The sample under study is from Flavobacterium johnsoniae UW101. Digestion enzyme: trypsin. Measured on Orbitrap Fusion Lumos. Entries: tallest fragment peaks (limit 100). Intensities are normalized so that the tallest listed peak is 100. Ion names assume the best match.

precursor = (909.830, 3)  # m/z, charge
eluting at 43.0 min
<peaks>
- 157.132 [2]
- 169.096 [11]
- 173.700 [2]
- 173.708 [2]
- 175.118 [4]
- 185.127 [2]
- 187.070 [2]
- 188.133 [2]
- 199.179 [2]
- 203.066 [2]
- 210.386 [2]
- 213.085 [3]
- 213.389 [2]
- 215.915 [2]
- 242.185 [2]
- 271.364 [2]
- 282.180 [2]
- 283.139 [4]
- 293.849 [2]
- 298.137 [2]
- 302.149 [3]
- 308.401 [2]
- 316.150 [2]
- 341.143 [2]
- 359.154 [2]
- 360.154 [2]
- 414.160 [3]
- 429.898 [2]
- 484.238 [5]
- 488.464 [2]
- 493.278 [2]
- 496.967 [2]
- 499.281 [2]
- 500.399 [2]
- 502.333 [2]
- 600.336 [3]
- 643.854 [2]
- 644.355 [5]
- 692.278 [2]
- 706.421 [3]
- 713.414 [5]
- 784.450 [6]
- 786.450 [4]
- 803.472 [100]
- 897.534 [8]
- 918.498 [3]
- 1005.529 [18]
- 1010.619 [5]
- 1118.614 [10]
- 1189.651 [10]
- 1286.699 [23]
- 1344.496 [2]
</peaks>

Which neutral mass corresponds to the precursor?
Subtract 1.00728 from the m/z and multiply the result by 3: 2726.468 Da.

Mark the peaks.
175.118  y1
502.333  y4
706.421  y6
803.472  y7
918.498  y8
1005.529  y9
1118.614  y10
1189.651  y11
1286.699  y12
643.854  y12^2
242.185  b2
499.281  b5
600.336  b6
713.414  b7
784.450  b8
897.534  b9
1010.619  b10
786.450  y7-NH3
157.132  internal IA-CO
169.096  internal PA
185.127  internal IA
187.070  internal GE
203.066  internal SD
213.085  internal DP
282.180  internal PAI
298.137  internal ISD-H2O
302.149  internal PGF
316.150  internal ISD
359.154  internal AGET
484.238  internal PAISD

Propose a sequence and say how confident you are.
{"LKAGETIALISDAGTPAISDPGFLLTR": "99%"}

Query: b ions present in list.
b2, b5, b6, b7, b8, b9 and b10.

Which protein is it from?
Ribosomal RNA small subunit methyltransferase I (rsmI, A5FMF1), residues 71 to 97.

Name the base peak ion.
The peak at m/z 803.472 is assigned to y7, which represents the last 7 residues (PGFLLTR), charge 1+.